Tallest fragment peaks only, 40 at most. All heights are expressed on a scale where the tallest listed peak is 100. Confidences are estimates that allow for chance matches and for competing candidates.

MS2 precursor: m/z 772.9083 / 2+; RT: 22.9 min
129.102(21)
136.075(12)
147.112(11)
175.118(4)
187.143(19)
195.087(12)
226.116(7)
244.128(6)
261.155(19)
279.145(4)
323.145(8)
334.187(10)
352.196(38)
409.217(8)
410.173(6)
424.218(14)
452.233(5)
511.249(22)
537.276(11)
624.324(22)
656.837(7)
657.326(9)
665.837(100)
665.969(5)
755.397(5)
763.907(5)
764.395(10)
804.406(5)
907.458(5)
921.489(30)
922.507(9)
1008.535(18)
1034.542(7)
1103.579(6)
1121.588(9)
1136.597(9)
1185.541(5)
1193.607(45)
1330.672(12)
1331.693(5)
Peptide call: TIHGQSPTVLSYNK (99%)
PTMs: none; Matched intensity: 85%; Backbone bonds with an ion: 9 of 13; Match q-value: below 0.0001; Organism: Caenorhabditis elegans; Measured neutral mass: 1543.802 Da; Stretches of unproven order: T1-I2, S6-V9
Identified fragments:
  129.102 y1-H2O
  136.075 Imm-Y
  147.112 y1
  187.143 a2
  195.087 HG internal
  244.128 y2-NH3
  261.155 y2
  323.145 HGQ internal
  334.187 b3-H2O
  352.196 b3
  409.217 b4
  410.173 HGQS internal
  424.218 y3
  452.233 b9-H2O 2+
  511.249 y4
  537.276 b5
  624.324 y5
  656.837 y12-H2O 2+
  657.326 y12-NH3 2+
  665.837 y12 2+
  763.907 precursor-H2O 2+
  764.395 precursor-NH3 2+
  804.406 b8-H2O
  1008.535 y9
  1103.579 b11-H2O
  1121.588 b11
  1136.597 y10
  1193.607 y11
  1330.672 y12

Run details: The sample is from Caenorhabditis elegans. Sample conditions: material: embryos; treatment: heat stress (26 °C); extract: GFP-Trap immunoprecipitation. Proteins were cut into peptides with trypsin. The spectra come from Orbitrap Exploris 480, and fragmentation was by HCD.